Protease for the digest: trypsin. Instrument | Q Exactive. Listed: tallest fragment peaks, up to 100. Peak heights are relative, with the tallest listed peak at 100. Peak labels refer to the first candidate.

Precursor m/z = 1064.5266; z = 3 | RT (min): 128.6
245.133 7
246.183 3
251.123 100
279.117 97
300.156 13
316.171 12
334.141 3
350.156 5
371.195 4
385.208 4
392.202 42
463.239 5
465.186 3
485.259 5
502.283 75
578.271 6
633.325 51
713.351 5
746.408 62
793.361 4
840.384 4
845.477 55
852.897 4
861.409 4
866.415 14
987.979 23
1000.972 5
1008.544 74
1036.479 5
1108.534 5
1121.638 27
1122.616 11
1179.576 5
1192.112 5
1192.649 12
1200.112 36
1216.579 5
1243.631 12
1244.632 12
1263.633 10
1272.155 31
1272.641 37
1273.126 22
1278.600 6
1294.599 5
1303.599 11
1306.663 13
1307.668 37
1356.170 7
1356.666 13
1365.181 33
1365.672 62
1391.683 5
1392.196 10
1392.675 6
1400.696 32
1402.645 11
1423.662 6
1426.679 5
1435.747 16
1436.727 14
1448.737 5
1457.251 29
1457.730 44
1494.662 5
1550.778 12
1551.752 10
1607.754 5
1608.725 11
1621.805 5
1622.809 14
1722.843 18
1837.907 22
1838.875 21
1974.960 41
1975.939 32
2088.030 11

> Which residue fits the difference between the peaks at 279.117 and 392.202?
The observed gap, 113.085, agrees with the residue mass of leucine or isoleucine (L/I), 113.084.

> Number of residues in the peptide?
Residues: 29.

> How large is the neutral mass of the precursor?
3190.558 Da, i.e. (m/z − 1.00728) × 3.

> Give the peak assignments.
y4 502.283; y5 633.325; y6 746.408; y7 845.477; y8 1008.544; y9 1121.638; y10 1192.649; y12 1435.747; y13 1550.778; y14 1621.805; y15 1722.843; y16 1837.907; y17 1974.960; y17^2 987.979; y18 2088.030; y21^2 1200.112; y22^2 1243.631; y23^2 1272.155; y24^2 1307.668; y25^2 1365.181; y26^2 1400.696; y27^2 1457.251; b2 279.117; b3 392.202; b4 463.239; b5 578.271; b8 793.361; y4-NH3 485.259; y23-NH3^2 1263.633; y25-H2O^2 1356.170; y25-NH3^2 1356.666; y26-H2O^2 1391.683; y26-NH3^2 1392.196; y27-NH3^2 1448.737; a2 251.123; int(ML) 245.133; int(LAD) 300.156; int(MLA) 316.171; int(LADA) 371.195; y25^2 iso1 1365.672

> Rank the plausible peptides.
FMLADAGSPTLIHDTADENALYVLMPMRV
P(correct): 99%

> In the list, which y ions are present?
y4, y5, y6, y7, y8, y9, y10, y12, y13, y14, y15, y16, y17, y18, y21, y22, y23, y24, y25, y26 and y27.

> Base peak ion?
m/z 251.123 represents a2, namely the first 2 residues (FM), charge 1+, minus CO.

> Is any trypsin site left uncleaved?
1 (after R28).

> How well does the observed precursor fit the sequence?
The deviation from the calculated m/z of 1064.5240 is +2.5 ppm.